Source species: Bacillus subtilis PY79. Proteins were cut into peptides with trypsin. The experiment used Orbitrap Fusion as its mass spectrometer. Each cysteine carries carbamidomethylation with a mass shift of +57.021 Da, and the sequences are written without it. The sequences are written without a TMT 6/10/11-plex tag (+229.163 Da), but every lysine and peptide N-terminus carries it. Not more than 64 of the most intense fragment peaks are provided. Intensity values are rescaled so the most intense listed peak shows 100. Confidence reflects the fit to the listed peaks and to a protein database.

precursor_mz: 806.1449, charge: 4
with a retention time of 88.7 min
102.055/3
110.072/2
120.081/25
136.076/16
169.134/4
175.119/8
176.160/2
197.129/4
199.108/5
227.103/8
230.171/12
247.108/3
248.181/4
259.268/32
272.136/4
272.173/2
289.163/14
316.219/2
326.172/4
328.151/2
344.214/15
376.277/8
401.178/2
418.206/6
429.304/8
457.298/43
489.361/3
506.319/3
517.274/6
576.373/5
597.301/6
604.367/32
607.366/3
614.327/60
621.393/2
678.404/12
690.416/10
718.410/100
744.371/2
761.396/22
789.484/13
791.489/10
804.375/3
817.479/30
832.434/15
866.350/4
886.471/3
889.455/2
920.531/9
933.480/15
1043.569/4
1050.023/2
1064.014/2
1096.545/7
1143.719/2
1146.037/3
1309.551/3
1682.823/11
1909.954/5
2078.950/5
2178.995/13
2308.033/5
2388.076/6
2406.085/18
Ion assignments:
m/z 175.12: y1
m/z 289.16: y2
m/z 418.21: y3
m/z 517.27: y4
m/z 614.33: y5
m/z 761.40: y6
m/z 832.43: y7
m/z 933.48: y8
m/z 1096.55: y9
m/z 2179.00: y19
m/z 2308.03: y20
m/z 344.21: b1
m/z 457.30: b2
m/z 604.37: b3
m/z 718.41: b4
m/z 817.48: b5
m/z 1043.57: b7
m/z 1682.82: b13
m/z 1909.95: b15
m/z 272.14: y2-NH3
m/z 401.18: y3-NH3
m/z 597.30: y5-NH3
m/z 744.37: y6-NH3
m/z 2388.08: y21-NH3
m/z 316.22: a1
m/z 429.30: a2
m/z 576.37: a3
m/z 690.42: a4
m/z 789.48: a5
m/z 169.13: internal-VP-CO
m/z 197.13: internal-VP
m/z 199.11: internal-PE-CO
m/z 227.10: internal-PE
m/z 326.17: internal-VPE
m/z 328.15: internal-PET
m/z 102.06: imm E
m/z 120.08: imm F
m/z 136.08: imm Y
m/z 230.17: whole tag
ID: NLFNVPETSSNLDINSEYTAFPVENR, carrying a sodium ion in place of a proton (+21.982 Da) at an undetermined site (confidence 90%)
From protein: Global transcriptional regulator CodY (codY, P39779)
Location: 78-103
Organism: Bacillus subtilis
Neutral mass: 3220.550 Da